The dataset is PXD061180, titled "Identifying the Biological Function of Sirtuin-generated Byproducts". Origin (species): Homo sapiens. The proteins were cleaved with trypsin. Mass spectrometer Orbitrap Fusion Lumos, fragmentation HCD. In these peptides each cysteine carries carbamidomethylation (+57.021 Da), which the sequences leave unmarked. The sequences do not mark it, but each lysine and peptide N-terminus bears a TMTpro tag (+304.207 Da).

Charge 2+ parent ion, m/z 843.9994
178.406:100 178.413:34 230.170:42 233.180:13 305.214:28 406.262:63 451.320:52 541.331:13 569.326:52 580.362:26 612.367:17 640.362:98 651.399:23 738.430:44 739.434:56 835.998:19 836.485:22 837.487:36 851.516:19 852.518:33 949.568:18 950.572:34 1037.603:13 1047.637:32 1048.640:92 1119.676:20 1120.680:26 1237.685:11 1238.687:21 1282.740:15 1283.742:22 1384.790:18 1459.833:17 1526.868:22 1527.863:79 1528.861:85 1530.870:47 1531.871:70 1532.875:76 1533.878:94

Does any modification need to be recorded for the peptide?
None to report.

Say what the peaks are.
tag ion: 305.214
b1+: 406.262
y1+: 451.320
a2+: 541.331
b2+: 569.326
y2+: 580.362
a3+: 612.367
b3+: 640.362
y3+: 651.399
y4+: 738.430
b5+: 836.485
y5+: 851.516
b6+: 949.568
y7+: 1047.637

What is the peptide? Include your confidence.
{"TYAPVISAEK": 0.99}